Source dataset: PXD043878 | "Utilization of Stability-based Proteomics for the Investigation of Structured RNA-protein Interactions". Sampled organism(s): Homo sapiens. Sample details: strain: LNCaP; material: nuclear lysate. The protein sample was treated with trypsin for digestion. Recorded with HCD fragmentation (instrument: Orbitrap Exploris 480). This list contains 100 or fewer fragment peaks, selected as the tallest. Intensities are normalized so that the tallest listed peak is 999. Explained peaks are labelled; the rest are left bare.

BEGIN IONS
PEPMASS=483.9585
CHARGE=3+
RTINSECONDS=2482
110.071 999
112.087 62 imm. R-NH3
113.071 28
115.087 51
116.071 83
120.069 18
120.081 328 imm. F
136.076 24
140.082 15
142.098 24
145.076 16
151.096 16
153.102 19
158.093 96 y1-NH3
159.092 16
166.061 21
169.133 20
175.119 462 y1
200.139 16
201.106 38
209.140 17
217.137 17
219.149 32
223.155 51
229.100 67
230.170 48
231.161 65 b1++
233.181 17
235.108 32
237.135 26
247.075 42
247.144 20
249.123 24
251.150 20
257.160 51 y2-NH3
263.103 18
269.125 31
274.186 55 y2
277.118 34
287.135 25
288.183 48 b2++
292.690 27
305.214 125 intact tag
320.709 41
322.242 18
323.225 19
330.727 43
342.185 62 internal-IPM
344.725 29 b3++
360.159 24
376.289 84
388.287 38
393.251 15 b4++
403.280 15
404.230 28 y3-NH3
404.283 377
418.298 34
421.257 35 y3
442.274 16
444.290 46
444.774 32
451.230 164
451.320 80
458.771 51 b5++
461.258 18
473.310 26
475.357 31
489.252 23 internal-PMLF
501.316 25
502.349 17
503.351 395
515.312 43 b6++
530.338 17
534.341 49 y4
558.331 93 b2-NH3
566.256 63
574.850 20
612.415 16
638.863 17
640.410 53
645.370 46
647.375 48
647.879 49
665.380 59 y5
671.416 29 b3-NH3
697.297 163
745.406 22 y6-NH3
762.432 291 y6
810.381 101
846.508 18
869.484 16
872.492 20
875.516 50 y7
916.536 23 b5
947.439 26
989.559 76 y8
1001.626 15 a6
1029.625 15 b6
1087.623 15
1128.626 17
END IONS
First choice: (tmtpro)-RNIPMLFVR (99%)
Source protein: U6 snRNA-associated Sm-like protein LSm3 (LSM3, P62310); Species: Homo sapiens; Observed mass: 1448.854 Da